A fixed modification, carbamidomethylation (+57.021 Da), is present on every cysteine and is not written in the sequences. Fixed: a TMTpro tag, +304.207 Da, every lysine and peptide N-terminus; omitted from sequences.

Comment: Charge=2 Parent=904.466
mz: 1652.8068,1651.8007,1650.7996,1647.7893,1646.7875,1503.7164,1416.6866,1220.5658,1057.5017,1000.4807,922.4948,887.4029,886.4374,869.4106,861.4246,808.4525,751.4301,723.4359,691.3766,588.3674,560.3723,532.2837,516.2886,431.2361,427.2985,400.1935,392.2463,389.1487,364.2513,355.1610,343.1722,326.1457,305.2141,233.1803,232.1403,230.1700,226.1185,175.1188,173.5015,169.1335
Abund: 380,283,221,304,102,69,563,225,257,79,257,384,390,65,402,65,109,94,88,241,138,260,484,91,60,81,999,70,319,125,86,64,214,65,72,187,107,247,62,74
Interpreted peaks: 175.1188 = y1 | 232.1403 = y2 | 431.2361 = y4 | 532.2837 = y5 | 886.4374 = y8 | 1000.4807 = y9 | 1057.5017 = y10 | 1220.5658 = y11 | 1416.6866 = y13 | 392.2463 = b1 | 588.3674 = b3 | 751.4301 = b4 | 808.4525 = b5 | 922.4948 = b6 | 343.1722 = y3-NH3 | 869.4106 = y8-NH3 | 364.2513 = a1 | 560.3723 = a3 | 723.4359 = a4 | 226.1185 = internal PQ | 355.1610 = internal PQE | 305.2141 = intact tag
Rank 1: SPVYGNPQETAQGR
Certainty: 99%
Molecular formula: C71[13C]7H123N21[15N]2O26
Monoisotopic mass: 1806.9185 Da
Backbone bonds with an ion: 9 of 13
Source protein: Sorting nexin 25 (Snx25, A0A8I5ZS17)
Residues: 126-139
Taxon: Rattus norvegicus
Residues the ladder does not order: P2-V3, P7-E9, A11-Q12

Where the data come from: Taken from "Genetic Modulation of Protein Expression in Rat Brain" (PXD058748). Biological source: Rattus norvegicus. Experimental condition: material: whole brain. Proteolysis was carried out with trypsin. Tandem mass spectra were obtained on Orbitrap Fusion by means of HCD fragmentation.